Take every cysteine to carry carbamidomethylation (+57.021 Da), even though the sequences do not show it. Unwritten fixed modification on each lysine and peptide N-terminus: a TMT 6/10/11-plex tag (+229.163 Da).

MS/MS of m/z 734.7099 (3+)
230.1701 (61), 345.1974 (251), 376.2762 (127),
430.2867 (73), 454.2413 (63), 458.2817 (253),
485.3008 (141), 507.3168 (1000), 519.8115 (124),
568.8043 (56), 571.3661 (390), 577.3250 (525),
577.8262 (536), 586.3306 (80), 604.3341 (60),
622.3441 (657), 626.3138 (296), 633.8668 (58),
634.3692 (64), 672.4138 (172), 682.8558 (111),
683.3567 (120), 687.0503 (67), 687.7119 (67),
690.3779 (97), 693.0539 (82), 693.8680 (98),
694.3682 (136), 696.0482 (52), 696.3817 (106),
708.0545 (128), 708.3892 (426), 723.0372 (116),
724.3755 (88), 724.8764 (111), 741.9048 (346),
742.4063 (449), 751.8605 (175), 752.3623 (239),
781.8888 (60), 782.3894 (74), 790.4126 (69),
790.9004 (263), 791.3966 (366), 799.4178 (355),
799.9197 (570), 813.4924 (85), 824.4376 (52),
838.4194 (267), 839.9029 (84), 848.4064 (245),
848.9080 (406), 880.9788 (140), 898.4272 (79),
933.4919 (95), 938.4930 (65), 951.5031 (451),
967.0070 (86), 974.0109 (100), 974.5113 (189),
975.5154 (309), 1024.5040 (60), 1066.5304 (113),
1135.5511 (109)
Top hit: DIIEIRS(ph)DLTDDMK [very high]
Monoisotopic mass: 2201.1056 Da
Error: +1.0 ppm
Cleavages seen: 12 of 13
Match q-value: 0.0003
Species: Plasmodium falciparum
Explained peaks: 230.1701: cleaved tag; 345.1974: b1; 376.2762: y1; 430.2867: a2; 458.2817: b2; 485.3008: b6^2; 507.3168: y2; 519.8115: b7-H3PO4^2; 568.8043: b7^2; 571.3661: b3; 577.3250: b8-H3PO4^2; 577.8262: b8-H3PO4^2+i; 604.3341: y3-H2O; 622.3441: y3; 626.3138: b8^2; 633.8668: b9-H3PO4^2; 634.3692: b9-H3PO4^2+i; 682.8558: b9^2; 683.3567: b9^2+i; 724.3755: b10-H2O^2; 724.8764: b10-H2O^2+i; 741.9048: b11-H3PO4^2; 742.4063: b11-H3PO4^2+i; 751.8605: y10^2; 752.3623: y10^2+i; 781.8888: b11-H2O^2; 782.3894: b11-H2O^2+i; 790.9004: b11^2; 791.3966: b11^2+i; 799.4178: b12-H3PO4^2; 799.9197: b12-H3PO4^2+i; 813.4924: b5; 838.4194: y5; 848.4064: b12^2; 848.9080: b12^2+i; 933.4919: y6-H2O; 951.5031: y6; 1066.5304: y7; 1135.5511: y8-H3PO4

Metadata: The sample derives from Plasmodium falciparum 3D7. The sample: strain: 3D7 DiCre PP7-HA:loxP; material: schizonts (saponin-lysed parasite pellet); medium: RPMI 1640 with Albumax II in human erythrocytes; extract: SMOAC phosphopeptide enrichment, basic reversed-phase fractionation; tmt channels: vehicle (DMSO) vs rapamycin-induced PP7 disruption, 5 each; fraction: fraction 4. The sample was digested using trypsin. Which instrument and fragmentation? Orbitrap Eclipse and CID.